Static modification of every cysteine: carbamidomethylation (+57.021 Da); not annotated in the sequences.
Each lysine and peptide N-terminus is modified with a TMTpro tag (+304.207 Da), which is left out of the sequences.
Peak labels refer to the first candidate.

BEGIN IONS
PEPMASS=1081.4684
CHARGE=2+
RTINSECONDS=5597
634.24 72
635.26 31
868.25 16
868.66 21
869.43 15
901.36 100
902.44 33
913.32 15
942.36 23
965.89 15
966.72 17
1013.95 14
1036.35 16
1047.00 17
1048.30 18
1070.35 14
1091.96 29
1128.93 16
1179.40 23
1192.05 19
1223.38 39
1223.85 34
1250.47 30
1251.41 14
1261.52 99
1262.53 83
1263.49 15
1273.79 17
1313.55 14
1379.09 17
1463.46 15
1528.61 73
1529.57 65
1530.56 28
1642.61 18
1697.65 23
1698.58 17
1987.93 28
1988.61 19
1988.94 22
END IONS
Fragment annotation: 634.24 (y5) | 1261.52 (y10) | 1463.46 (y12 +SD) | 1697.65 (y14 +FS) | 901.36 (b5) | 1048.30 (b6 +F) | 1179.40 (b7 +M) | 1250.47 (b8 +A) | 1528.61 (b10 +YD) | 635.26 (y5 isotope) | 902.44 (b5 isotope) | 1251.41 (b8 isotope) | 1262.53 (y10 isotope) | 1529.57 (b10 isotope) | 1698.58 (y14 isotope)
Plausible peptides:
1. CFSSDFMAYDIACDR, confident
Mods: only the fixed ones
Chemical formula: C86[13C]7H137N21[15N]2O30S3
Calculated monoisotopic mass: 2160.9239 Da
Mass error: -0.8 ppm
Intensity explained: 58%
Bond coverage: 7 of 14
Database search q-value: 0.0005
Residues whose order the peaks leave open: F2-S3, S4-D5, Y9-D10, I11-R15

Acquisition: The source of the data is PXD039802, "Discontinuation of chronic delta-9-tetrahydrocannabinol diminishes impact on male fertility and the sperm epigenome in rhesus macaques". Source species: Macaca mulatta. Sample details: run type: fraction series; material: seminal fluid; mixed conditions: pre-THC, moderate THC, heavy THC and post-discontinuation samples plus pooled reference. enzyme=trypsin. The peptides were measured on Orbitrap Fusion. Fragment tolerance: 0.5 m/z.